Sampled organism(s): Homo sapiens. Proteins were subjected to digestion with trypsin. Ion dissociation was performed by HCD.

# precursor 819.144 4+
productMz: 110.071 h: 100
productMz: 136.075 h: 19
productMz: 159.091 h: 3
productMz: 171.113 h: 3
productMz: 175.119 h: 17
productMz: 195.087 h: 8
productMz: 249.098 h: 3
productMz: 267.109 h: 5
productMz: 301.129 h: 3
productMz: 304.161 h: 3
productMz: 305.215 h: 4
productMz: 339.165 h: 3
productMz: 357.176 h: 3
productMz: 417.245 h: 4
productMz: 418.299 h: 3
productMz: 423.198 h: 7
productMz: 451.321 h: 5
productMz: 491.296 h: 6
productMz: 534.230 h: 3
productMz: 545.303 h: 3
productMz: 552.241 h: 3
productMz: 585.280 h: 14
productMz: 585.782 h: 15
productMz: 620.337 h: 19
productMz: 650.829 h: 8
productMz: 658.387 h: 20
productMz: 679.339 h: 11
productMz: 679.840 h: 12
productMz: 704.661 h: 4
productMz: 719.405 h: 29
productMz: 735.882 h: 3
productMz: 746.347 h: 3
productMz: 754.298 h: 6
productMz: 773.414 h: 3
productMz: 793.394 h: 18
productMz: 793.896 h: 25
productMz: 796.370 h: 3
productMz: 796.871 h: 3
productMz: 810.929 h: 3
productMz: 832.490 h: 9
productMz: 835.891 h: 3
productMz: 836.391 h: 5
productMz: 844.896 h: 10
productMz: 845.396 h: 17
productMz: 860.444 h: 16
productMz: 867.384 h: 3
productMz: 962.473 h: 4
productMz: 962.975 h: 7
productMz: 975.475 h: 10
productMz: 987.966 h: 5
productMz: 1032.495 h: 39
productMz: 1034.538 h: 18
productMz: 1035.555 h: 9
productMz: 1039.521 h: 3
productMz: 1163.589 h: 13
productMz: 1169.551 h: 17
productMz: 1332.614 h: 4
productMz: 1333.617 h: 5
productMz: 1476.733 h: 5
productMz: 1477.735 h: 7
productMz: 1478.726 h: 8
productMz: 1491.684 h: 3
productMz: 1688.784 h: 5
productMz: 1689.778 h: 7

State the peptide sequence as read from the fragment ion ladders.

Charge 4+ and m/z 819.144 put the neutral mass of the precursor at 3272.547 Da.

y series, C-terminal end first, starting from the mass of water plus a proton (19.018):
y1 175.119: +156.101 = R
y2 304.161: +129.042 = E
y3 417.245: +113.084 = L/I
y4 545.303: +128.058 = Q
y5 658.387: +113.084 = L/I
y6 773.414: +115.027 = D
y7 860.444: +87.030 = S
y8 975.475: +115.031 = D
y9 1032.495: +57.020 = G
y10 1169.551: +137.056 = H
y11 1332.614: +163.063 = Y
y ion 1688.784: +356.170 = a stretch of undetermined residues
What is left from the last y ion to MH+: 1584.77 = a stretch of undetermined residues

b series, N-terminal residue first, counted from a proton (1.007):
b1 491.296: +490.289 = W with the terminal +304.21
b2 620.337: +129.041 = E
b3 719.405: +99.068 = V
b4 832.490: +113.085 = L/I
b6 1034.538: +202.048 = a gap consistent with D + S
b7 1163.589: +129.051 = E

Joining the ladders at b 1163.589 and y 1688.784: 422.19 = a stretch of undetermined residues

What the steps support is [TMTpro]-WEVL(202.048 Da)E(422.19 Da)(356.170 Da)YHGDSDLQLER; they leave the rest open. Any L could be I.

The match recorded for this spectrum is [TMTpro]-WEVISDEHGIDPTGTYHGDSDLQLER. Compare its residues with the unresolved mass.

202.048 Da is SD, whose residues add up to 202.059.
422.19 Da is HGID, whose residues add up to 422.191.
356.170 Da is PTGT, whose residues add up to 356.170.
Calculated mass 3272.555 Da; observed 3272.547 Da.

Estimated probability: 99%
Labelled peaks:
- H immonium, 110.071
- y9, 1032.495
- b3, 719.405
- b11^2+ iso1, 793.896
- y5, 658.387
- b2, 620.337
- Y immonium, 136.075
- b6, 1034.538
- b11^2+, 793.394
- y10, 1169.551
- y1, 175.119
- y15^2+ iso1, 845.396
- y7, 860.444
- y10^2+ iso1, 585.782
- y10^2+, 585.280
- b7, 1163.589
- b9^2+ iso1, 679.840
- b9^2+, 679.339
- y15^2+, 844.896
- y8, 975.475
- b4, 832.490
- b8^2+, 650.829
- internal-HG, 195.087
- b15-H2O^2+ iso1, 962.975
- internal-HGID, 423.198
- y15 iso1, 1689.778
- b1, 491.296
- y11 iso1, 1333.617
- y15, 1688.784
- y15-NH3^2+, 836.391
- internal-EH, 267.109
- intact tag, 305.215
- y3, 417.245
- b15-H2O^2+, 962.473
- y11, 1332.614
- internal-EH-H2O, 249.098
- internal-GI, 171.113
- y14^2+ iso1, 796.871
- y15-H2O^2+, 835.891
- y2, 304.161
- internal-YH, 301.129
- W immonium, 159.091
- y4, 545.303
- b10^2+, 735.882
- y14^2+, 796.370
- internal-DLQ, 357.176
- y6, 773.414